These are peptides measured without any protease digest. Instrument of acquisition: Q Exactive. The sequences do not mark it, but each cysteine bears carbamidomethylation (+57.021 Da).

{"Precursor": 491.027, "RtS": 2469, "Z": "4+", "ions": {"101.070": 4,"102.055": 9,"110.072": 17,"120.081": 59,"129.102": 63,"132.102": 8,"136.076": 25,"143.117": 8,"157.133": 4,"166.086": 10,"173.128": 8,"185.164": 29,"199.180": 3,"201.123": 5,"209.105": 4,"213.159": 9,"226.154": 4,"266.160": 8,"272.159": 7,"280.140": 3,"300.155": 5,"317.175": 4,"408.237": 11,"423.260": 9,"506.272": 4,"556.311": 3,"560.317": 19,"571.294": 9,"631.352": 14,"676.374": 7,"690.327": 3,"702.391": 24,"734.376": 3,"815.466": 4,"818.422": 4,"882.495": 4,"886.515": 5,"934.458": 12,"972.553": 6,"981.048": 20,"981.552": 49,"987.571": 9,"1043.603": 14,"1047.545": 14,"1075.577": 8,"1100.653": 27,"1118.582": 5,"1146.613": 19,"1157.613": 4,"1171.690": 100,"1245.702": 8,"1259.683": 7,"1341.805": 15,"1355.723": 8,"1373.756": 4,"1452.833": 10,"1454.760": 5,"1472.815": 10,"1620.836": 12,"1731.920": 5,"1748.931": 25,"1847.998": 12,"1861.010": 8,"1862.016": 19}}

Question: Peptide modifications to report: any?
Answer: Nope.

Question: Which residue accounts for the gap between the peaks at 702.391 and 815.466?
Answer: The spacing of 113.075 matches leucine or isoleucine (L/I), whose residue mass is 113.084.

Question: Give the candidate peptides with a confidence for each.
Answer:
- VLKKSNFEEALAAHKYL (firm, 99%)

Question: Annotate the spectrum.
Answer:
* 102.055 = Imm-E
* 110.072 = Imm-H
* 120.081 = Imm-F
* 132.102 = y1
* 136.076 = Imm-Y
* 185.164 = a2
* 213.159 = b2
* 280.140 = internal AAH
* 408.237 = y7^2
* 423.260 = y3
* 556.311 = b15^3
* 560.317 = y4
* 631.352 = y5
* 702.391 = y6
* 815.466 = y7
* 886.515 = y8
* 981.048 = precursor^2
* 1075.577 = b9
* 1146.613 = b10
* 1259.683 = b11
* 1620.836 = y14
* 1731.920 = y15-NH3
* 1748.931 = y15
* 1862.016 = y16

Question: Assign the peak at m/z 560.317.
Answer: You are looking at y4 at m/z 560.317, which corresponds to the last 4 residues (HKYL), charge 1+.

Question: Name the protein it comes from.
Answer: Protein disulfide-isomerase (P4hb, P09103), residues 30 to 46.

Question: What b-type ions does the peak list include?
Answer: b2, b9, b10, b11 and b15.